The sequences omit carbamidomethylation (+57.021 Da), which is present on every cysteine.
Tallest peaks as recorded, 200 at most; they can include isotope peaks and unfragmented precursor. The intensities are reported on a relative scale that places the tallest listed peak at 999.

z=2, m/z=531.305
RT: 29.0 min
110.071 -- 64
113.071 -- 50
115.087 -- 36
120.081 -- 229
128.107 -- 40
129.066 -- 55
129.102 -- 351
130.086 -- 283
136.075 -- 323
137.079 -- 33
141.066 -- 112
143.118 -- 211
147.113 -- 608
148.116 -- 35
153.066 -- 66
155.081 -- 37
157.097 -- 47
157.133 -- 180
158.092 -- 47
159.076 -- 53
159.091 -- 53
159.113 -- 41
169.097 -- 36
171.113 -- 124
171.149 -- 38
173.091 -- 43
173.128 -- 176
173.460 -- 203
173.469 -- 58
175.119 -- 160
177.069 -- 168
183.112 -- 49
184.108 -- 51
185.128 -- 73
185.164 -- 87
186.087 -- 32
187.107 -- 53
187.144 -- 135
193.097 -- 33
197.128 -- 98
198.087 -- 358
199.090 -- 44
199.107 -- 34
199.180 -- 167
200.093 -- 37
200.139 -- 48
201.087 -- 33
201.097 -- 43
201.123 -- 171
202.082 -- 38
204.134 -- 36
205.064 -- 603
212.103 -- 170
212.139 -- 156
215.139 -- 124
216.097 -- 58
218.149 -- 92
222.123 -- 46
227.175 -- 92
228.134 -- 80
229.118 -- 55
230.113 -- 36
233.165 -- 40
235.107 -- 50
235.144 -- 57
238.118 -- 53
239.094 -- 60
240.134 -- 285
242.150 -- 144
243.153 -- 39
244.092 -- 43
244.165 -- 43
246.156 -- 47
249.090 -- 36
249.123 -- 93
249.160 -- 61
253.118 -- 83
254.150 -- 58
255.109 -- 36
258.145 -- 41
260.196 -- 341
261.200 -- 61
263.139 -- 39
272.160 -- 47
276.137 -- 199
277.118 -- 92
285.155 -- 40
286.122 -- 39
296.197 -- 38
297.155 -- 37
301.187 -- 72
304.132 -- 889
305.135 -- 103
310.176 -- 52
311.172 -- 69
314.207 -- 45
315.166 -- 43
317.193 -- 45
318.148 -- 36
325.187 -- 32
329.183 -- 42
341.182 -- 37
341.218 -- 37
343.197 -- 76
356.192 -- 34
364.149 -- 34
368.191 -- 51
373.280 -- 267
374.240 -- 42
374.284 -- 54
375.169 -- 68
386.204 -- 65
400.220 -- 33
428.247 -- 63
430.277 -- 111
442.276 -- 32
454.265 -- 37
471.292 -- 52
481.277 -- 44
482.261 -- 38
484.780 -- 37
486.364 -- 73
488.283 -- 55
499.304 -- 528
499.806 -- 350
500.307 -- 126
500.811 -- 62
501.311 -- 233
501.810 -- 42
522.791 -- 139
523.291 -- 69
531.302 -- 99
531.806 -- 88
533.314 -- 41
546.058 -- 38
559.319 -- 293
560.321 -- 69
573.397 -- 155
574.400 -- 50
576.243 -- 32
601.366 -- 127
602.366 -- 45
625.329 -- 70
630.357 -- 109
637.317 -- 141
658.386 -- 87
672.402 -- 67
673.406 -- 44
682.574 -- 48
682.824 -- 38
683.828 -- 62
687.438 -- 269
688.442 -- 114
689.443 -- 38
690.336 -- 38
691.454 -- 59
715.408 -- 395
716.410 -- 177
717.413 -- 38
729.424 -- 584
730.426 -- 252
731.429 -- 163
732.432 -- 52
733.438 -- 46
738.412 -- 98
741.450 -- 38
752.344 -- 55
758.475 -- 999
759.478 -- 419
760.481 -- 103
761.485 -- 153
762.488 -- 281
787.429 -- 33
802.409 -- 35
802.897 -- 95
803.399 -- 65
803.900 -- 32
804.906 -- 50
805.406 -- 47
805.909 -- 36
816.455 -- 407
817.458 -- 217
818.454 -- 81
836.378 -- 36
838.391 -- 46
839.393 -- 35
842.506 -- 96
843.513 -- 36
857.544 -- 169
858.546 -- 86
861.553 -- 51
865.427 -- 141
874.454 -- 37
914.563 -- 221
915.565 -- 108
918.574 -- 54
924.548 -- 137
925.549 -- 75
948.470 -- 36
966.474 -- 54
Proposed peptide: M[Oxidation]GVANSILIK [99%]
Mods: oxidation on M1 | Molecular formula: C46H84N12O14S | Theoretical neutral mass: 1060.5951 Da | Share of listed intensity explained: 43% | Bond coverage: 9 of 9 | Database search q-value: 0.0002 | Observed mass: 1060.595 Da | Residues the ladder does not order: none
Fragment matches: 129.102 = y1-H2O, 130.086 = y1-NH3, 141.066 = b2-CH4SO, 147.113 = y1, 148.116 = y1+i, 177.069 = a2, 205.064 = b2, 228.134 = int GVA, 240.134 = b3-CH4SO, 260.196 = y2, 261.200 = y2+i, 276.137 = a3, 285.155 = int VAN, 286.122 = b3-H2O, 296.197 = int SIL-H2O, 297.155 = int NSI-H2O, 304.132 = b3, 305.135 = b3+i, 311.172 = b4-CH4SO, 314.207 = int SIL, 315.166 = int NSI, 373.280 = y3, 374.284 = y3+i, 375.169 = b4, 386.204 = int ANSI, 428.247 = int NSIL, 486.364 = y4, 499.304 = p-CH4SO(2+), 499.806 = p-CH4SO(2+)+i, 500.307 = p-CH4SO(2+)+2i, 500.811 = p-CH4SO(2+)+3i, 522.791 = p-NH3(2+), 523.291 = p-NH3(2+)+i, 531.302 = p(2+), 531.806 = p(2+)+i, 573.397 = y5, 574.400 = y5+i, 576.243 = b6, 625.329 = b7-CH4SO, 687.438 = y6, 688.442 = y6+i, 689.443 = y6+2i, 738.412 = b8-CH4SO, 741.450 = y7-NH3, 758.475 = y7, 759.478 = y7+i, 760.481 = y7+2i, 802.409 = b8, 857.544 = y8, 858.546 = y8+i, 914.563 = y9, 915.565 = y9+i

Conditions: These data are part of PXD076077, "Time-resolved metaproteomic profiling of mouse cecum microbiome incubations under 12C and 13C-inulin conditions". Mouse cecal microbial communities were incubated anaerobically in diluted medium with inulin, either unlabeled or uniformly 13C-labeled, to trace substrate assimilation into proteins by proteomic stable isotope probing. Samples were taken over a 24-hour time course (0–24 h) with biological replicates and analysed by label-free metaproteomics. Proteins were proteolysed with trypsin. Fragment spectra were generated by HCD and measured on Orbitrap Fusion.